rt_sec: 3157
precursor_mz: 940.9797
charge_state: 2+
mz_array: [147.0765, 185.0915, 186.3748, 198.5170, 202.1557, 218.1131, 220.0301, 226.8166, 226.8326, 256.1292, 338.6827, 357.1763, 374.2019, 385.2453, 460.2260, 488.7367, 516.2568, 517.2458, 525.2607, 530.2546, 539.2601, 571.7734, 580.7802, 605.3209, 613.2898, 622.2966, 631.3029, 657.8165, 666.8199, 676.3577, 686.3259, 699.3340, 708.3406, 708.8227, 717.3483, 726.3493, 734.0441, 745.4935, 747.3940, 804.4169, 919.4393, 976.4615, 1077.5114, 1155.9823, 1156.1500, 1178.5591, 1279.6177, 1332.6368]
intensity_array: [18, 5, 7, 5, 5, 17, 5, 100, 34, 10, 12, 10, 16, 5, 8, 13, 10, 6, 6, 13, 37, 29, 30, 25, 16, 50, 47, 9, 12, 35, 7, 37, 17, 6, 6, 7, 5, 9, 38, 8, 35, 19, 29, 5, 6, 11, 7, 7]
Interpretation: [TMTpro]-ANDAAGDGTTTATVLAQ (prob. 99%)
Modifications: a TMTpro tag on the N-terminus; Molecular formula: C71[13C]7H130N20[15N]2O31; Monoisotopic mass: 1879.9448 Da; Intensity explained: 30%; Observed mass: 1879.945 Da; Termini: one end was not made by the enzyme; Residues the ladder does not order: A1-D3, A12-L15
Labelled peaks:
  147.0765 y1
  218.1131 y2
  385.2453 internal-ATVL
  605.3209 b3
  676.3577 b4
  747.3940 b5
  804.4169 b6
  919.4393 b7
  976.4615 b8
  1077.5114 b9
  1178.5591 b10
  1279.6177 b11
  1332.6368 b12-H2O

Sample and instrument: Proteolysis was carried out with trypsin. Tandem mass spectra were obtained on Orbitrap Fusion Lumos.